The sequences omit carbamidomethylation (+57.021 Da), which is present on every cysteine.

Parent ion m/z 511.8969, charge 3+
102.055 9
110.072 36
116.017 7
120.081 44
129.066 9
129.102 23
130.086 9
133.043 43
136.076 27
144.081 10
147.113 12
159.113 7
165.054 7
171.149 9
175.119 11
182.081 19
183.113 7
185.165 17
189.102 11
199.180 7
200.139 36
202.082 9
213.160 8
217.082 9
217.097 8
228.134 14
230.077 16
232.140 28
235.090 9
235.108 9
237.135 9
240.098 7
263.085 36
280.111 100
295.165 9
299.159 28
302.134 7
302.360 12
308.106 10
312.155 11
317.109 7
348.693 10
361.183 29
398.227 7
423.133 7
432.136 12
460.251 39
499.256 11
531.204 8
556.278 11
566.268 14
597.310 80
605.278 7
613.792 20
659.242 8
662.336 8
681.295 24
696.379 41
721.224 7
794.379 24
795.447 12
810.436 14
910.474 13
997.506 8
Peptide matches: {"CFDNSDVVHVEGR": "99%"}
Chemical formula: C63H96N20O23S; Bond coverage: 11 of 12; Observed mass: 1532.669 Da; Order not fixed by the main ion series: C1-F2
Fragment assignments:
102.055 9 "immonium E"
110.072 36 "immonium H"
116.017 7 "unassigned"
120.081 44 "immonium F"
129.066 9 "unassigned"
129.102 23 "unassigned"
130.086 9 "unassigned"
133.043 43 "a(1)"
136.076 27 "unassigned"
144.081 10 "unassigned"
147.113 12 "unassigned"
159.113 7 "unassigned"
165.054 7 "unassigned"
171.149 9 "unassigned"
175.119 11 "y(1)"
182.081 19 "unassigned"
183.113 7 "unassigned"
185.165 17 "unassigned"
189.102 11 "unassigned"
199.180 7 "unassigned"
200.139 36 "unassigned"
202.082 9 "internal NS"
213.160 8 "unassigned"
217.082 9 "unassigned"
217.097 8 "unassigned"
228.134 14 "unassigned"
230.077 16 "internal DN"
232.140 28 "y(2)"
235.090 9 "unassigned"
235.108 9 "unassigned"
237.135 9 "internal VH"
240.098 7 "unassigned"
263.085 36 "unassigned"
280.111 100 "a(2)"
295.165 9 "unassigned"
299.159 28 "y(5) 2+"
302.134 7 "internal SDV"
302.360 12 "unassigned"
308.106 10 "b(2)"
312.155 11 "unassigned"
317.109 7 "internal DNS"
348.693 10 "y(6) 2+"
361.183 29 "y(3)"
398.227 7 "y(7) 2+"
423.133 7 "b(3)"
432.136 12 "internal DNSD"
460.251 39 "y(4)"
499.256 11 "y(9) 2+"
531.204 8 "unassigned"
556.278 11 "y(10) 2+"
566.268 14 "unassigned"
597.310 80 "y(5)"
605.278 7 "y(11)-NH3 2+"
613.792 20 "y(11) 2+"
659.242 8 "unassigned"
662.336 8 "unassigned"
681.295 24 "unassigned"
696.379 41 "y(6)"
721.224 7 "b(6)-H2O"
794.379 24 "unassigned"
795.447 12 "y(7)"
810.436 14 "unassigned"
910.474 13 "y(8)"
997.506 8 "y(9)"

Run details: Species of origin: Legionella pneumophila. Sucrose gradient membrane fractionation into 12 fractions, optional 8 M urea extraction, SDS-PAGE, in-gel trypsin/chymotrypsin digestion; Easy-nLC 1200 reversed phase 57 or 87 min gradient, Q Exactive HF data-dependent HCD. Protease: trypsin. Frag. method: HCD.